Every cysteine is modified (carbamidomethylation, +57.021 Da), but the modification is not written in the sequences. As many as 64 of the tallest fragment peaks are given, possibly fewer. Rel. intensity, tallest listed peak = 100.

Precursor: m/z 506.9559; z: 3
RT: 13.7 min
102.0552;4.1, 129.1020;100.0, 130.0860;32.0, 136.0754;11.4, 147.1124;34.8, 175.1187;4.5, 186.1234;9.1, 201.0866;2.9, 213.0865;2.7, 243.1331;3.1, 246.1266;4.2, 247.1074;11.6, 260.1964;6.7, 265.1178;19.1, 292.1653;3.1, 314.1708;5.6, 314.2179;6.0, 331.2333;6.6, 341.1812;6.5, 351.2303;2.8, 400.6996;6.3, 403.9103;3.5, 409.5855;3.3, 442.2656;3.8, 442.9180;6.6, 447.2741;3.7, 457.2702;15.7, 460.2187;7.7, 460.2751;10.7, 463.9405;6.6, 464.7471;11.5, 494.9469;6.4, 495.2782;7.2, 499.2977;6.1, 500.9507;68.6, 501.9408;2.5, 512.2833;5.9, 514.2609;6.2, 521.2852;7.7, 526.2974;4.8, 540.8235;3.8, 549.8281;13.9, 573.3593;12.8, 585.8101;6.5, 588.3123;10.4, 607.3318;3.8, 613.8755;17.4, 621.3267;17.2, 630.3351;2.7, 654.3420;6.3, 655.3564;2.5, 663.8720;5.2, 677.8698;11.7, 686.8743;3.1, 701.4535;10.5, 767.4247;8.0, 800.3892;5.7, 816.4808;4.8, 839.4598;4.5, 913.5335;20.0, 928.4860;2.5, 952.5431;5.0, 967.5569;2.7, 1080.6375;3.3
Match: EYKGKPDKIEALK
How sure: high, 99%
Modified residues: none; Share of listed intensity explained: 84%; Protein match: ABC-type organic anion transporter ABCA8 (ABCA8, O94911); Location: 488-500; Observed mass: 1517.846 Da; Order taken from the database: G4-K5
Labelled peaks: a1 102.0552, y1-H2O 129.1020, y1-NH3 130.0860, imm. Y 136.0754, y1 147.1124, internal KG 186.1234, internal EA 201.0866, internal PD 213.0865, internal IE 243.1331, y2 260.1964, a2 265.1178, internal YK 292.1653, internal IEA 314.1708, internal KGK 314.2179, y3 331.2333, internal KPD 341.1812, y6^2 351.2303, b7-H2O^2 400.6996, y11^3 409.5855, y4-H2O 442.2656, y8^2 457.2702, b4-H2O 460.2187, y4 460.2751, y12^3 463.9405, b8-H2O^2 464.7471, prec-H2O^3 500.9507, b9-H2O^2 521.2852, y10-H2O^2 540.8235, y10^2 549.8281, y5 573.3593, b10-H2O^2 585.8101, b5-H2O 588.3123, y11^2 613.8755, b11-H2O^2 621.3267, b11^2 630.3351, internal PDKIEA 654.3420, b12-H2O^2 677.8698, b12^2 686.8743, y6 701.4535, b7-H2O 800.3892, y7 816.4808, y8 913.5335, b8-H2O 928.4860, y10-H2O 1080.6375

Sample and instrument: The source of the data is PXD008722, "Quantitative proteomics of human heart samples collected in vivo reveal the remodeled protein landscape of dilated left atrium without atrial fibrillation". Derived from Homo sapiens. Sample details: material: right atrium biopsy; clinical group: mitral valve regurgitation; fraction: 12. Digestion was done with trypsin. Note that the data were acquired on Q Exactive with HCD fragmentation.